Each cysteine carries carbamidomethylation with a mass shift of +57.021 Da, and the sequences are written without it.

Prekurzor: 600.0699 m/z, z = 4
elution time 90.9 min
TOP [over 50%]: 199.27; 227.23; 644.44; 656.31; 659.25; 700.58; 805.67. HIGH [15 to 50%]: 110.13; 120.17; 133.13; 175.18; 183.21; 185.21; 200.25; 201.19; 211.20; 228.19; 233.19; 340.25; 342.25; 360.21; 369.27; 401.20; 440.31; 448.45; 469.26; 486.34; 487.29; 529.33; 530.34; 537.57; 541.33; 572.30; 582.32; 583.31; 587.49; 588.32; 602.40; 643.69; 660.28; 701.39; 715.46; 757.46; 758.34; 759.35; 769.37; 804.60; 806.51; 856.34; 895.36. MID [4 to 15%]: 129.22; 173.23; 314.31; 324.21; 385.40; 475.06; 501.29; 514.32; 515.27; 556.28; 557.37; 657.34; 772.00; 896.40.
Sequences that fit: {"LLLSEACPLILDYHVALDNAR with an M+1 precursor": "90%"}
PTMs: only the fixed ones
Formula: C107H174N28O32S
Annotation: a2 at 199.27 | y14^2+ at 805.67 | y12^2+ at 700.58 | y6 at 659.25 | b2 at 227.23 | y7 at 758.34 | b7-18 at 769.37 | y11^2+ at 643.69 | y10^2+ at 587.49 | y6 M+1 at 660.28 | y7 M+1 at 759.35 | immonium H at 110.13 | y1 at 175.18 | y3 at 360.21 | b3 at 340.25 | y8 at 895.36 | y4 at 475.06 | b5 at 556.28

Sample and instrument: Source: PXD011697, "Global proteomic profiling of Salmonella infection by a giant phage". The analysed material came from Salmonella phage SPN3US. Sample details: material: cells; medium: M9CA medium with glucose. The digestion used trypsin. Measurements were performed with Orbitrap Fusion Lumos as the instrument. Low-resolution MS/MS; allow 0.5 m/z on fragment masses.